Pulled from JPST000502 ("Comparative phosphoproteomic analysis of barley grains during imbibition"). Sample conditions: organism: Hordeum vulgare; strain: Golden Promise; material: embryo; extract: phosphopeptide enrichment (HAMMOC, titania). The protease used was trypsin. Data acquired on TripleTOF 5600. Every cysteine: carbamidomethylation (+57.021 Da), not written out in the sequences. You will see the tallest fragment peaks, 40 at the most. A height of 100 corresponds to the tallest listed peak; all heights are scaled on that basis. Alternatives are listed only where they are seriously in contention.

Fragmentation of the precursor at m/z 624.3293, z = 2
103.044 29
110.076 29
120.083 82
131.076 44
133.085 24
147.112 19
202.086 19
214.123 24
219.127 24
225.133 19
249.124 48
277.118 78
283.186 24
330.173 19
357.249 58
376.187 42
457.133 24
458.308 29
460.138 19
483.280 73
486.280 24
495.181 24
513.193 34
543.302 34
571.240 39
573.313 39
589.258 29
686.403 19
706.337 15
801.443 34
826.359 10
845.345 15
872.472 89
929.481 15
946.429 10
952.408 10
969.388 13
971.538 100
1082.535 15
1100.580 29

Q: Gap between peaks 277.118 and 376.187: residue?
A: gap=99.069; residue=valine (V); residue mass=99.068

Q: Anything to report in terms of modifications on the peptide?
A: No, there is none to report.

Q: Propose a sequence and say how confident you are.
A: FEVADDITPIK, probability 99%

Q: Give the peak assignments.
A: 147.11 y1, 357.25 y3, 686.40 y6, 872.47 y8, 971.54 y9, 1100.58 y10, 277.12 b2, 376.19 b3, 249.12 a2

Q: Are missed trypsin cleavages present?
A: No site was missed.

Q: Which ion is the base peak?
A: m/z 971.538 is due to y9, that is, the last 9 residues (VADDITPIK), charge 1+.

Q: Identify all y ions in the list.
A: y1, y3, y6, y8, y9 and y10.

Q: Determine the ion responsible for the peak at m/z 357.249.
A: Peak m/z 357.249 -> y3: the last 3 residues (PIK), charge 1+.